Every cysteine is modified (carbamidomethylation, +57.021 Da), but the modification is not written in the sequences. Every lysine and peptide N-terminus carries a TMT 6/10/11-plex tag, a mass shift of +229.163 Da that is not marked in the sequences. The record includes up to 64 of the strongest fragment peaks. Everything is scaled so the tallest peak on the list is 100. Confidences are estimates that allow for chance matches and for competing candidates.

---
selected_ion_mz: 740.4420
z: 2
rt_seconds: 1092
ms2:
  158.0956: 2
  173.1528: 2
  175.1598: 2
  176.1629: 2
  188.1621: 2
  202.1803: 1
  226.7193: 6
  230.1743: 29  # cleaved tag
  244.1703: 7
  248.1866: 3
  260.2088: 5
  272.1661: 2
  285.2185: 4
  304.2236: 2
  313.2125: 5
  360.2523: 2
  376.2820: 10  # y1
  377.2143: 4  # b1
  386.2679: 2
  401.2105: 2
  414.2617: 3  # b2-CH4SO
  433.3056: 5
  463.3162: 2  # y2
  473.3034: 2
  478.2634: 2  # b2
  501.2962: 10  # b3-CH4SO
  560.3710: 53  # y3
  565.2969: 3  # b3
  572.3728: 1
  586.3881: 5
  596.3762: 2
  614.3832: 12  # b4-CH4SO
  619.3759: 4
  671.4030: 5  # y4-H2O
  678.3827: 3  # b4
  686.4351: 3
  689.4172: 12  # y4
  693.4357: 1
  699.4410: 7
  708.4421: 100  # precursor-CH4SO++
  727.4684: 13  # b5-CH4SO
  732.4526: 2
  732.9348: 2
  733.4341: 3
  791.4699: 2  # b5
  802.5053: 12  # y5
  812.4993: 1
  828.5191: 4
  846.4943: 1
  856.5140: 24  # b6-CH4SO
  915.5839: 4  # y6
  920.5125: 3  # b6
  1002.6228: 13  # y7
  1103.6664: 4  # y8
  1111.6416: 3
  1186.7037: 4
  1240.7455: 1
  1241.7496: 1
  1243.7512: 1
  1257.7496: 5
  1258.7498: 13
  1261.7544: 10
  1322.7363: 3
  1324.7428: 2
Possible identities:
1. M(+15.99)TSILEPSK (near certain, 99%)
Modified residues: oxidation on M1; Elemental formula: C59[13C]8H116N12[15N]2O20S; Calculated monoisotopic mass: 1478.8420 Da; Precursor error: +18.5 ppm; Backbone bonds with an ion: 8 of 8; Observed mass: 1478.869 Da; Order not fixed by the main ion series: none

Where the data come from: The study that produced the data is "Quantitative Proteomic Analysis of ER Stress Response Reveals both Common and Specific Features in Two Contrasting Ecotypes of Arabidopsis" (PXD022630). The specimen is from Arabidopsis thaliana. The study compares the proteome response to endoplasmic reticulum stress, induced by tunicamycin, in seedlings of two Arabidopsis ecotypes (Col and Ler) differing in stress sensitivity, with a bzip28 bzip60 double mutant in the Col background as a further control. Untreated and treated seedlings were analysed in three biological replicates using TMT isobaric labelling, so each run holds a mix of conditions. Conditions of this sample: material: whole seedlings. Protein digestion was performed with trypsin. Note that the data were acquired on Q Exactive with HCD fragmentation.